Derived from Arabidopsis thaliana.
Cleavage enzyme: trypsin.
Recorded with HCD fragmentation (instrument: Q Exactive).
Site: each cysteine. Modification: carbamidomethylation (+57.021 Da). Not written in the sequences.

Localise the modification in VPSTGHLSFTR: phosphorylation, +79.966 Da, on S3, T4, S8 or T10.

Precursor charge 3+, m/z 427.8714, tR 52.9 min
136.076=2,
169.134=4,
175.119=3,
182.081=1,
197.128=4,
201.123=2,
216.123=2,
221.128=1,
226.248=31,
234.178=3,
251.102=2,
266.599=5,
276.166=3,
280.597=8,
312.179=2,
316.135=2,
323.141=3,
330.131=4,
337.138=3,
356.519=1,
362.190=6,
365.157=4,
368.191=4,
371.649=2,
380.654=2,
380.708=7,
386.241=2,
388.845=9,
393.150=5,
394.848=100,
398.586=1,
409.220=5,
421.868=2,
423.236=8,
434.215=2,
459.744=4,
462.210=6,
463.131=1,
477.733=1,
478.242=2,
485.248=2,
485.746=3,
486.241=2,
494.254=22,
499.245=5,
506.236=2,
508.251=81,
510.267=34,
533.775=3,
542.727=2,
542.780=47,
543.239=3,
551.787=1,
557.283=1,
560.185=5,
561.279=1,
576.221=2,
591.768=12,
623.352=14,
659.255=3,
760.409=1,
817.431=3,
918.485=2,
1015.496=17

It is on S3, making the peptide VPS(ph)TGHLSFTR. Agreement with y8++ at 459.744 and y8+ at 918.485 is found for S3 but not for T4. Supporting ion data: y6++ at 380.708, y4+ at 510.267 and y5+ at 623.352. Fit: S3, not S8. The signal assigned to y3+ at 423.236, y4+ at 510.267 and y5+ at 623.352 is compatible with S3 and not with T10.

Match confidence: 99%
Assignments:
ion	m/z
y10+++	394.85
y10-H3PO4++	542.78
y4+	510.27
y9-H3PO4++	494.25
y5+	623.35
y10++	591.77
y3+	423.24
y6++	380.71
y7++	409.22
PS(ph)TGH internal	560.19
a2+	169.13
b2+	197.13
b6++	330.13
y8++	459.74
y1+	175.12
y9++	543.24
b6+	659.26
y2+	276.17
y7+	817.43
y8+	918.49
prec-H2O+++	421.87
y5++	312.18
HLSF internal	485.25
b6-H3PO4+	561.28
y6+	760.41
S(ph)TGH internal	463.13